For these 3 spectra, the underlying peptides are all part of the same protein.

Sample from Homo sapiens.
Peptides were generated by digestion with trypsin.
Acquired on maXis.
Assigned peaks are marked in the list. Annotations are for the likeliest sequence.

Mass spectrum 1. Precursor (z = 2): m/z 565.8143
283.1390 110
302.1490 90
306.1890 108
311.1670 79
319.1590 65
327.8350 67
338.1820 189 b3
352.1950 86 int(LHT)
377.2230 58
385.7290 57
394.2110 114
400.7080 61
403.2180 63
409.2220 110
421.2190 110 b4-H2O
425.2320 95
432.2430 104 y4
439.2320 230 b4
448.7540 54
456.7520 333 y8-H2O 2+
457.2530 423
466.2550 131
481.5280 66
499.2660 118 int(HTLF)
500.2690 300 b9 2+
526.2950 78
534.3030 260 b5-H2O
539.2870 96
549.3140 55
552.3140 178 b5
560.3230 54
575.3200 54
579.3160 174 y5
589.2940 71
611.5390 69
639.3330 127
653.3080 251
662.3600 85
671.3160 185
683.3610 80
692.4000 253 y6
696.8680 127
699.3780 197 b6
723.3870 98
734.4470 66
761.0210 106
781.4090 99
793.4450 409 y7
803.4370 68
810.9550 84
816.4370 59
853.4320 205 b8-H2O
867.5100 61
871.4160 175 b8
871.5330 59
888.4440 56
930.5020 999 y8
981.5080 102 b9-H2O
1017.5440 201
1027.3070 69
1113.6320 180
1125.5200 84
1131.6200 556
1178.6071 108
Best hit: SLHTLFGDKL - very strong

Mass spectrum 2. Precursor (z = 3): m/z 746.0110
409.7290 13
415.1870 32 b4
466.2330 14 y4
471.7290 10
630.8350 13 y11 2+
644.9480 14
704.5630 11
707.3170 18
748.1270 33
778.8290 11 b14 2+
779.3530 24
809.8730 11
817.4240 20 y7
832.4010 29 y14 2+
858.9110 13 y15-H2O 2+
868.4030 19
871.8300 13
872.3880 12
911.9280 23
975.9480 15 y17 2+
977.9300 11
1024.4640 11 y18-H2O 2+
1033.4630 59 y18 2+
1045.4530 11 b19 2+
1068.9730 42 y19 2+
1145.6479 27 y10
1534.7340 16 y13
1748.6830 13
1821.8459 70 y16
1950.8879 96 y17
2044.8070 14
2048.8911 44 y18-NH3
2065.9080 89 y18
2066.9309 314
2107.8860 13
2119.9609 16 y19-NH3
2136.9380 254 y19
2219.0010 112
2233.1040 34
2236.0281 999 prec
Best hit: VADESAENC[+57.0215]DKSLHTLFGDK - very strong

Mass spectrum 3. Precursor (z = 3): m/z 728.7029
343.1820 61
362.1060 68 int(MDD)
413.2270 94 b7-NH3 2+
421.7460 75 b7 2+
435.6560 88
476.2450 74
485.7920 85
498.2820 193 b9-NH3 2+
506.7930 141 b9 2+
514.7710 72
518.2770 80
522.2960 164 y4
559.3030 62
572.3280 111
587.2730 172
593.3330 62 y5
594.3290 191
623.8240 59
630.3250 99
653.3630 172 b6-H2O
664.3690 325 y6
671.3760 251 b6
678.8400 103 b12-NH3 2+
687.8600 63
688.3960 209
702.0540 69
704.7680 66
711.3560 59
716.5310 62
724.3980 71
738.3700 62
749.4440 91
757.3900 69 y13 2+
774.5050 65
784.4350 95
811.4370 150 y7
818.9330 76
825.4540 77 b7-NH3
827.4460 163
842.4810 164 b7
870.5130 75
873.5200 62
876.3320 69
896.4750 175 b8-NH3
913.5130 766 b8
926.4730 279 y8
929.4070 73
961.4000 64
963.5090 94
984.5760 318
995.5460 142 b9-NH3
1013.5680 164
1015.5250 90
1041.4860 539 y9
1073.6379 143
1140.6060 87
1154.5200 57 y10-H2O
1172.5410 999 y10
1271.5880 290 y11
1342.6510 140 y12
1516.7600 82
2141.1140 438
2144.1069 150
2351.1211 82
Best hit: ATKEQLK[+43.0058]AVMDDFAAFVEK - strong

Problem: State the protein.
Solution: Albumin (ALB, P02768).

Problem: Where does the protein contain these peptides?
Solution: VADESAENCDKSLHTLFGDK (78-97), SLHTLFGDKL (89-98), ATKEQLKAVMDDFAAFVEK (563-581).

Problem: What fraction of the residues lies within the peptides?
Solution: In residues: 40 of 609, or 7%.